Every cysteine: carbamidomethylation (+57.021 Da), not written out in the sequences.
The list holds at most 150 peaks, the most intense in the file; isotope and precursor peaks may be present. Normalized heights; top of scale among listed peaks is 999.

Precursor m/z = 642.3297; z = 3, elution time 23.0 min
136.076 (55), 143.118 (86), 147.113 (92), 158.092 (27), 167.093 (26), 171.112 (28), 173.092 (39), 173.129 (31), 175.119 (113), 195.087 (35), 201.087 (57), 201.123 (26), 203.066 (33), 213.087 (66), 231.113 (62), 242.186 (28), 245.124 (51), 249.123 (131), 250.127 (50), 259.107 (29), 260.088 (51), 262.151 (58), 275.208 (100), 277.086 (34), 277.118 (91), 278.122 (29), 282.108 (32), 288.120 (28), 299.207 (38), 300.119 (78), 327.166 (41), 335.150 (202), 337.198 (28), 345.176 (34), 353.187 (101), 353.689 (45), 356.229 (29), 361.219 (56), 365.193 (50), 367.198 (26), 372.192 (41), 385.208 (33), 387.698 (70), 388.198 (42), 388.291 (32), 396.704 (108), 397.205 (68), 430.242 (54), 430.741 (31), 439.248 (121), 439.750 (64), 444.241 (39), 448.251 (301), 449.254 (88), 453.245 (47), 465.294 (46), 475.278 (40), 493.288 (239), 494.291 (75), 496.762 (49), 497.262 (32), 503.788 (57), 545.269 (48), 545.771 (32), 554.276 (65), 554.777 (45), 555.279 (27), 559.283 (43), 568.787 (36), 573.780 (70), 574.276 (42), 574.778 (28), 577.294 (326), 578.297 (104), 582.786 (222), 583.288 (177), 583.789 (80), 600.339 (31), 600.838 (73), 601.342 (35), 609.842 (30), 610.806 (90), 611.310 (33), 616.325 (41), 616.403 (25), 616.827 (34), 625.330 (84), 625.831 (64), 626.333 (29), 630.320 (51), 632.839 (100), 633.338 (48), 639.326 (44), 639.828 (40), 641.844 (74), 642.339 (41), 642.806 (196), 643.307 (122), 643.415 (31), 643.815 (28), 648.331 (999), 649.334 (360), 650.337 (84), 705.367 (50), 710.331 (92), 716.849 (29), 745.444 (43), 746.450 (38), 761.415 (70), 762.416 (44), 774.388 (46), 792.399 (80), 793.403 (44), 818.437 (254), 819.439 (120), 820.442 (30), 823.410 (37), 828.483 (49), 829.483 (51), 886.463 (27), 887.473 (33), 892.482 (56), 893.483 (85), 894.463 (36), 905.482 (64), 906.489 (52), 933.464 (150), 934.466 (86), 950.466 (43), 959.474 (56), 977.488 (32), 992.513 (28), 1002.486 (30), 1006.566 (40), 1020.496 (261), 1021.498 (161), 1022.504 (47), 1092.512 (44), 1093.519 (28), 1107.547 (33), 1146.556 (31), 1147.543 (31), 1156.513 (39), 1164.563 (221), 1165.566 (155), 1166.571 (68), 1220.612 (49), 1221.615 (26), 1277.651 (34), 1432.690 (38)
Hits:
* KGIGHPDSISDGIAESVSR, probability 99%
Modified residues: none | Molecular formula: C80H133N25O30 | Calculated mass: 1923.9650 Da | Mass error: +1.2 ppm | Matched intensity: 71% | Bonds covered: 15 of 18 | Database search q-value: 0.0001 | Source protein: S-adenosylmethionine synthase (mat, O27429) | Precursor neutral mass: 1923.967 Da | Order not fixed by the main ion series: K1-I3, P6-D7
Peaks accounted for:
143.118: internal GI-28
158.092: y_1-17
167.093: internal GH-28
171.112: internal GI
173.092: internal AE-28
173.129: internal SI-28
175.119: y_1
195.087: internal GH
201.087: internal AE
201.123: internal SI
203.066: internal DS
213.087: internal PD
245.124: y_2-17
260.088: internal SDG
262.151: y_2
282.108: internal PDS-18
288.120: internal AES
299.207: b_3
300.119: internal PDS
353.187: b_7^2+
353.689: b_7^2+ isotope
356.229: b_4
361.219: y_3
365.193: internal GIGH
387.698: b_8-18^2+
388.198: b_8-18^2+ isotope
396.704: b_8^2+
397.205: b_8^2+ isotope
430.242: y_4-18
444.241: b_9-18^2+
448.251: y_4
449.254: y_4 isotope
453.245: b_9^2+
465.294: a_5
475.278: b_5-18
493.288: b_5
494.291: b_5 isotope
496.762: b_10^2+
497.262: b_10^2+ isotope
545.269: b_11-18^2+
545.771: b_11-18^2+ isotope
554.276: b_11^2+
554.777: b_11^2+ isotope
555.279: b_11^2+ 2nd isotope
559.283: y_5-18
573.780: b_12-18^2+
574.276: b_12-18^2+ isotope
574.778: b_12-18^2+ 2nd isotope
577.294: y_5
578.297: y_5 isotope
582.786: b_12^2+
583.288: b_12^2+ isotope
583.789: b_12^2+ 2nd isotope
610.806: y_12^2+
611.310: y_12^2+ isotope
630.320: y_6-18
639.326: b_13^2+
639.828: b_13^2+ isotope
648.331: y_6
649.334: y_6 isotope
650.337: y_6 2nd isotope
705.367: b_7
716.849: y_14^2+
761.415: y_7
762.416: y_7 isotope
774.388: b_8-18
792.399: b_8
793.403: b_8 isotope
818.437: y_8
819.439: y_8 isotope
820.442: y_8 2nd isotope
823.410: b_17-18^2+
887.473: b_9-18
905.482: b_9
906.489: b_9 isotope
933.464: y_9
934.466: y_9 isotope
992.513: b_10
1002.486: y_10-18
1020.496: y_10
1021.498: y_10 isotope
1022.504: y_10 2nd isotope
1107.547: b_11
1146.556: b_12-18
1147.543: b_12-17
1164.563: b_12
1165.566: b_12 isotope
1166.571: b_12 2nd isotope
1220.612: y_12
1221.615: y_12 isotope
1277.651: b_13
1432.690: y_14

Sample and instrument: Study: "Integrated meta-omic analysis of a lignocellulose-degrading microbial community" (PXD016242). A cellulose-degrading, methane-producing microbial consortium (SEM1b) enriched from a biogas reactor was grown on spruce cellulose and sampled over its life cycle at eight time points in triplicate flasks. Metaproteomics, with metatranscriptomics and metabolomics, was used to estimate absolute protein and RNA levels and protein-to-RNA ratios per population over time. Conditions of this sample: organism: SEM1b microbial consortium (Ruminiclostridium thermocellum, Coprothermobacter proteolyticus, Methanothermobacter thermautotrophicus and others); material: cells from culture; medium: spruce cellulose medium; time: 23 h. Proteins were digested with trypsin. MS instrument: Q Exactive | fragmentation: HCD.